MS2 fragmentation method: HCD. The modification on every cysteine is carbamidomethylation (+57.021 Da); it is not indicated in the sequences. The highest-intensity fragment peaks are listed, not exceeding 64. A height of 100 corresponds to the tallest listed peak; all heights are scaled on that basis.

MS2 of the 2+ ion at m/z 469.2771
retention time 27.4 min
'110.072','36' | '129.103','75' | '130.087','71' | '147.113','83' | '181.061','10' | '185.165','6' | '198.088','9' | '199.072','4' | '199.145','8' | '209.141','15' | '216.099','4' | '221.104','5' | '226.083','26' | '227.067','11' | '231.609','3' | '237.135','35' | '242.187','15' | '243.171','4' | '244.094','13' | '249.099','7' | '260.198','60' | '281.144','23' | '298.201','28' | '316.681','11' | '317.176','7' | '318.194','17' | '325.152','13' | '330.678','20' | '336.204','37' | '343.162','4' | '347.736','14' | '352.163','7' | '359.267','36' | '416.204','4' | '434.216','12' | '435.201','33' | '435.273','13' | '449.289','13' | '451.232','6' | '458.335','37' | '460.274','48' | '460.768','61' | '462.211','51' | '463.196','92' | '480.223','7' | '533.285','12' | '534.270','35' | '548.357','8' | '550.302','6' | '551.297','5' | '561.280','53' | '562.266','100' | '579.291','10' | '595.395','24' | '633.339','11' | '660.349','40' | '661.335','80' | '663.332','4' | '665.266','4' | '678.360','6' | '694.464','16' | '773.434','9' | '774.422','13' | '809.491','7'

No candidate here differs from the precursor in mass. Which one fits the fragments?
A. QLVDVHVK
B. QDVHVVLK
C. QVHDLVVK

The answer is B. Matched ions (b and y): 2 for A, 14 for B and 4 for C.

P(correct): 99%
Matched peaks: Imm-H 110.072, y1-H2O+ 129.103, y1-NH3+ 130.087, y1+ 147.113, VV internal 199.145, VH-CO internal 209.141, a2+ 216.099, b2-H2O+ 226.083, b2-NH3+ 227.067, b4-H2O++ 231.609, VH internal 237.135, y2-H2O+ 242.187, y2-NH3+ 243.171, b2+ 244.094, y2+ 260.198, b5-H2O++ 281.144, y5++ 298.201, b3-H2O+ 325.152, b6-H2O++ 330.678, VHV internal 336.204, b3+ 343.162, y6++ 347.736, DVH internal 352.163, y3+ 359.267, VHVV internal 435.273, HVVL internal 449.289, DVHV internal 451.232, y4+ 458.335, precursor-H2O++ 460.274, precursor-NH3++ 460.768, b4-H2O+ 462.211, b4-NH3+ 463.196, b4+ 480.223, a5+ 551.297, b5-H2O+ 561.280, b5-NH3+ 562.266, b5+ 579.291, y5+ 595.395, b6-H2O+ 660.349, b6-NH3+ 661.335, b6+ 678.360, y6+ 694.464, b7-H2O+ 773.434, b7-NH3+ 774.422, y7+ 809.491